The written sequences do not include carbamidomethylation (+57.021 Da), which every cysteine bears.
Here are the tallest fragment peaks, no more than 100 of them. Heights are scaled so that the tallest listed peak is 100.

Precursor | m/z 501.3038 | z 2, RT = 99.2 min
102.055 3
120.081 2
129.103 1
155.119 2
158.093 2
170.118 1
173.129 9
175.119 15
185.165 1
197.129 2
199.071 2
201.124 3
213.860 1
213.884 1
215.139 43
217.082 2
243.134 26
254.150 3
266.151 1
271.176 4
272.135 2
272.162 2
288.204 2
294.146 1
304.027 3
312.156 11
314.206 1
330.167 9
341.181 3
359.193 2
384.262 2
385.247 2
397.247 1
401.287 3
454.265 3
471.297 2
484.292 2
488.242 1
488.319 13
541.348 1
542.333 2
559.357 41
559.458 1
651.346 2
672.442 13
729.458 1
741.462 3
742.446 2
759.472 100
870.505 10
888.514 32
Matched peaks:
  102.055 imm E
  158.093 y1-NH3
  173.129 int. SI-CO
  175.119 y1
  199.071 int. ES-H2O
  201.124 int. SI
  215.139 a2
  217.082 int. ES
  243.134 b2
  254.150 int. SIA-H2O
  271.176 y2-NH3
  272.162 int. SIA
  288.204 y2
  312.156 b3-H2O
  314.206 int. SLL
  330.167 b3
  359.193 int. SIAS
  384.262 y3-NH3
  385.247 int. IASL
  401.287 y3
  471.297 y4-NH3
  488.319 y4
  541.348 y5-H2O
  542.333 y5-NH3
  559.357 y5
  672.442 y6
  741.462 y7-H2O
  742.446 y7-NH3
  759.472 y7
  870.505 y8-H2O
  888.514 y8
Possible sequences:
1. IESIASLLR: 99%
Modifications: none
Share of listed intensity explained: 91%
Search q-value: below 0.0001
Protein's organism: Helicobacter cinaedi
Neutral mass: 1000.593 Da

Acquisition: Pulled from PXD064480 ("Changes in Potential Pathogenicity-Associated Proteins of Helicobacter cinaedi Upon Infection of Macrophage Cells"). The biological material was derived from Helicobacter cinaedi CCUG 18818 = ATCC BAA-847. The sample: strain: ATCC BAA-847. The digestion used trypsin. Instrument for these spectra: Q Exactive HF.